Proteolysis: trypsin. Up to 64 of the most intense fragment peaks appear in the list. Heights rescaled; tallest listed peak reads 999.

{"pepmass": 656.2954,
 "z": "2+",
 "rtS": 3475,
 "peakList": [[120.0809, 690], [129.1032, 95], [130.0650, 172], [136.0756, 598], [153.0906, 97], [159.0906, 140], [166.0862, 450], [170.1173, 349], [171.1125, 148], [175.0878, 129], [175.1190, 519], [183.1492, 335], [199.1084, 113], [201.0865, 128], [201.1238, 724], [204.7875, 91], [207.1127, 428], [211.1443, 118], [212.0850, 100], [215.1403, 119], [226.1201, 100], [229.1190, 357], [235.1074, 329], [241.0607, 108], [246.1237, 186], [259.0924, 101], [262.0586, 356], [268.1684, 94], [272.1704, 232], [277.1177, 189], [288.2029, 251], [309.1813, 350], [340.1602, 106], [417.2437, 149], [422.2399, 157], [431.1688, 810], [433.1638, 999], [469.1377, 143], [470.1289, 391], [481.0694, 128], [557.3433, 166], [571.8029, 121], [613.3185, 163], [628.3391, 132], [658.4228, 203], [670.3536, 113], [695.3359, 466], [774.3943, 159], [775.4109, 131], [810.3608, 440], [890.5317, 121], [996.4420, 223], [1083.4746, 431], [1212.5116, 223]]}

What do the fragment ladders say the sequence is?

From precursor m/z 656.2954 and charge 2+, the neutral mass comes to 1310.576 Da.

y ions read from the C-terminal end; the starting point is water plus a proton (19.018):
y1 175.1190: +156.1012 = R
y2 288.2029: +113.0839 = L/I
y3 417.2437: +129.0408 = E
y5 695.3359: +278.0922 = perhaps D + Y, or F + M, or M + M(+15.99) (order unknown)
y6 810.3608: +115.0249 = D
y7 996.4420: +186.0812 = W
y8 1083.4746: +87.0326 = S
y9 1212.5116: +129.0370 = E
The gap from the last y ion to the whole peptide (MH+) is 99.07, which corresponds to V

Sequence with mass gaps: VESWD{278.0922}ELR. Leu and Ile weigh the same, so both are written L.

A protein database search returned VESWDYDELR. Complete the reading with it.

- YD: calculated 278.090, observed 278.0922
Whole peptide: calculated 1310.578 Da, measured 1310.576.

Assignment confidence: near certain
Identified fragments: y1 +R = 175.12; y2 +L = 288.20; y3 +E = 417.24; y5 +YD = 695.34; y6 +D = 810.36; y7 +W = 996.44; y8 +S = 1083.47; y9 +E = 1212.51; b2 +VE = 229.12; a2 = 201.12; Y immonium = 136.08; W immonium = 159.09